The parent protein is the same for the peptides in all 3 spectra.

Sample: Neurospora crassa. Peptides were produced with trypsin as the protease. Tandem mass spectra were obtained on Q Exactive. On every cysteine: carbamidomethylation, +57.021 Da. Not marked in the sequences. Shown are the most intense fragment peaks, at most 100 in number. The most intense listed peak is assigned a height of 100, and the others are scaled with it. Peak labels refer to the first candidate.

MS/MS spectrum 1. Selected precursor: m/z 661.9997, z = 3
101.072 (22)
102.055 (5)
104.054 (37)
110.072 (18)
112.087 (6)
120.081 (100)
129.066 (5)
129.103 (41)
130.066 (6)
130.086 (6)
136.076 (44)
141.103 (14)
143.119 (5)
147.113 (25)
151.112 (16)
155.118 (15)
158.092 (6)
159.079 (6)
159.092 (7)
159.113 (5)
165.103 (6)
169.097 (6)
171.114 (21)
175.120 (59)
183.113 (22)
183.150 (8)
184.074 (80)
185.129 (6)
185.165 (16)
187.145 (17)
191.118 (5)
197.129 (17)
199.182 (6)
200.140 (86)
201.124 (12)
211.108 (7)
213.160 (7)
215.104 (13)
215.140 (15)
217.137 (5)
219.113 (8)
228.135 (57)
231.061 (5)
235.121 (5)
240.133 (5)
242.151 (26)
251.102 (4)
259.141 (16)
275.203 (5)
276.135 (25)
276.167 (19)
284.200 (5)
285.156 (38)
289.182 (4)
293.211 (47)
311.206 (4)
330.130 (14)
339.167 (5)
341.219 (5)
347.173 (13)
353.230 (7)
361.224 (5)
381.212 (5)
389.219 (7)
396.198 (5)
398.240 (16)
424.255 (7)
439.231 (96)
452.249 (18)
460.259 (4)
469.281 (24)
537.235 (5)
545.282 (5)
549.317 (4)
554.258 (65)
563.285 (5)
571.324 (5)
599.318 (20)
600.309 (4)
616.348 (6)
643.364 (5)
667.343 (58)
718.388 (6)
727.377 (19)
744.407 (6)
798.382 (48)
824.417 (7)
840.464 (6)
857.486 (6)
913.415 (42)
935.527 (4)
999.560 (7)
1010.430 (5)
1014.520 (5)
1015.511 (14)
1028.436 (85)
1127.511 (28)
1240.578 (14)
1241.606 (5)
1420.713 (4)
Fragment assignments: 175.120: y1 +R, 276.167: y2 +T, 439.231: y3 +Y, 554.258: y4 +D, 667.343: y5 +L, 798.382: y6 +M, 913.415: y7 +D, 1028.436: y8 +D, 1127.511: y9 +V, 1240.578: y10 +L, 228.135: b2 +NL, 285.156: b3 +G, 398.240: b4 +L, 469.281: b5 +A, 616.348: b6 +F, 744.407: b7 +Q, 857.486: b8 +L, 158.092: y1-NH3, 259.141: y2-NH3, 537.235: y4-NH3, 1010.430: y8-H2O, 211.108: b2-NH3, 381.212: b4-NH3, 452.249: b5-NH3, 599.318: b6-NH3, 727.377: b7-NH3, 840.464: b8-NH3, 200.140: a2, 143.119: internal LG-CO, 171.114: internal LG, 185.129: internal LA, 185.165: internal LV-CO, 191.118: internal AF-CO, 213.160: internal LV, 215.104: internal VD, 219.113: internal AF, 231.061: internal DD, 242.151: internal QL, 276.135: internal FQ, 284.200: internal LGL, 330.130: internal VDD, 341.219: internal QLV, 347.173: internal AFQ, 389.219: internal FQL, 460.259: internal LAFQ, 101.072: immonium Q, 104.054: immonium M, 112.087: immonium R-NH3, 120.081: immonium F, 136.076: immonium Y
ID: NLGLAFQLVDDMLDYTR
Probability: 99%

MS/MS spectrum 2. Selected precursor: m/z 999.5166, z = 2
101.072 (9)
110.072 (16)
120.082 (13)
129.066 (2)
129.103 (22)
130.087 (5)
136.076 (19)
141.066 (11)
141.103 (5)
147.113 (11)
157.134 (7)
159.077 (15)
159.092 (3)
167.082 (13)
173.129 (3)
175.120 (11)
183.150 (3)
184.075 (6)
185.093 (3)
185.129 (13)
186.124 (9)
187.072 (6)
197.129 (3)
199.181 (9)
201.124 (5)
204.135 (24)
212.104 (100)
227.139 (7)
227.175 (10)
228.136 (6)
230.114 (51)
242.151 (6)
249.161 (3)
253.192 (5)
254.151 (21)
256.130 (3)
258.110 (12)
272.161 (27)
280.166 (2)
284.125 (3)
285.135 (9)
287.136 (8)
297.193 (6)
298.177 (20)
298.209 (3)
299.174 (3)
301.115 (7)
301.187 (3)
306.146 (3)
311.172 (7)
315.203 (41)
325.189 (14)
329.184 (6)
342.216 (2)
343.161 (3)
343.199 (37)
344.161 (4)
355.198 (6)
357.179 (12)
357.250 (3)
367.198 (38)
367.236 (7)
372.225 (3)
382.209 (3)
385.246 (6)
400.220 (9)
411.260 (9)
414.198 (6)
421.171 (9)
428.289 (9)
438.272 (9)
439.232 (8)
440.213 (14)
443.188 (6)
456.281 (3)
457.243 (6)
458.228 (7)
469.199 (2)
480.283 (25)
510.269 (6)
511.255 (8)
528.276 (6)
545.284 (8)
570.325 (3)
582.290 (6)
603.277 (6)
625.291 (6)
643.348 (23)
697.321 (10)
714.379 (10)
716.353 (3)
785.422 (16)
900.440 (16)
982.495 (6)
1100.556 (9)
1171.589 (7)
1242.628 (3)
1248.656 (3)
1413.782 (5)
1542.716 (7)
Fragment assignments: 147.113: y1 +K, 204.135: y2 +G, 367.198: y3 +Y, 480.283: y4 +L, 643.348: y5 +Y, 714.379: y6 +A, 785.422: y7 +A, 900.440: y8 +D, 1100.556: y10 +TV, 1171.589: y11 +A, 1242.628: y12 +A, 159.077: b2 +AS, 230.114: b3 +A, 343.199: b4 +L, 456.281: b5 +L, 570.325: b7 +GG, 129.103: y1-H2O, 130.087: y1-NH3, 186.124: y2-H2O, 982.495: y9-NH3, 141.066: b2-H2O, 212.104: b3-H2O, 325.189: b4-H2O, 438.272: b5-H2O, 315.203: a4, 428.289: a5, 101.072: internal GA-CO, 129.066: internal GA, 157.134: internal AL-CO, 173.129: internal TV-CO, 185.129: internal AL, 187.072: internal AD, 199.181: internal LL-CO, 201.124: internal TV, 227.175: internal LL, 228.136: internal LGG, 254.151: internal SAL-H2O, 258.110: internal ADA, 272.161: internal SAL, 299.174: internal LGGA, 301.115: internal GGAD, 306.146: internal AAY, 357.179: internal VDAA, 385.246: internal SALL, 421.171: internal DAAY, 511.255: internal AYLY, 136.076: immonium Y
ID: ASALLGGADAATVDAAYLYGK
Probability: 99%

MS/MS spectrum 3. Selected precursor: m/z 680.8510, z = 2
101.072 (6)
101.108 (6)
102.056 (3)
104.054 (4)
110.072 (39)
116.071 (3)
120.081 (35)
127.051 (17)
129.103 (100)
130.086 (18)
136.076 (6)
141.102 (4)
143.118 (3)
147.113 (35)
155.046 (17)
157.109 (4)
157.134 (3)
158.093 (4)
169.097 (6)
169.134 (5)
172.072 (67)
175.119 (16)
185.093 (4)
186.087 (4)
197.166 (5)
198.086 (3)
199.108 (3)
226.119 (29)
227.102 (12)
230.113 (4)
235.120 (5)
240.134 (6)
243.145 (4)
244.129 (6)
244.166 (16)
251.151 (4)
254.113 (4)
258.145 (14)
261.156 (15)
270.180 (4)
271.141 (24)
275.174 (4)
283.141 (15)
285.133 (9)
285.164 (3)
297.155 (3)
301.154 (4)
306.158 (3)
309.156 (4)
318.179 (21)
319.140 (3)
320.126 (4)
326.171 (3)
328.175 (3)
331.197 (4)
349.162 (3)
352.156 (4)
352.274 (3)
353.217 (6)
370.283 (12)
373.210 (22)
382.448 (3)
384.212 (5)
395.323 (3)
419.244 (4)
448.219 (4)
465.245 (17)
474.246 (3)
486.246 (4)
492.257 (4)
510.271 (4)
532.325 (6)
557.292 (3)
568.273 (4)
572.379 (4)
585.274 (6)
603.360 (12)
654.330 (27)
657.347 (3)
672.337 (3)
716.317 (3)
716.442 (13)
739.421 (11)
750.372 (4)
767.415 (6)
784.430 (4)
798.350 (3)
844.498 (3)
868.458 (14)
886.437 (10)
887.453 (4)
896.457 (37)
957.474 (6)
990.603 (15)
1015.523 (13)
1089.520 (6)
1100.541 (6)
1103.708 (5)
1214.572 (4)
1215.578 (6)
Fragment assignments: 147.113: y1 +K, 261.156: y2 +N, 318.179: y3 +G, 465.245: y4 +F, 285.164: b3 +RGA, 654.330: b7, 767.415: b8 +L, 384.212: b8^2, 896.457: b9 +E, 1100.541: b11 +FG, 1214.572: b12 +N, 129.103: y1-H2O, 130.086: y1-NH3, 243.145: y2-H2O, 244.129: y2-NH3, 301.154: y3-NH3, 448.219: y4-NH3, 739.421: a8, 868.458: a9, 672.337: precursor-NH3^2, 226.119: internal GAP, 319.140: internal FGN, 101.108: immonium K, 102.056: immonium E, 120.081: immonium F
ID: RGAPSANLEFGNK
Probability: 99%

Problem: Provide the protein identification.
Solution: Probable hexaprenyl pyrophosphate synthase, mitochondrial (NCU02305, Q7S565).

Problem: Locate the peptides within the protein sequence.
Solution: RGAPSANLEFGNK (217-229), ASALLGGADAATVDAAYLYGK (311-331), NLGLAFQLVDDMLDYTR (332-348).

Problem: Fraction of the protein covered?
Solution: 51 out of 449 residues (11%).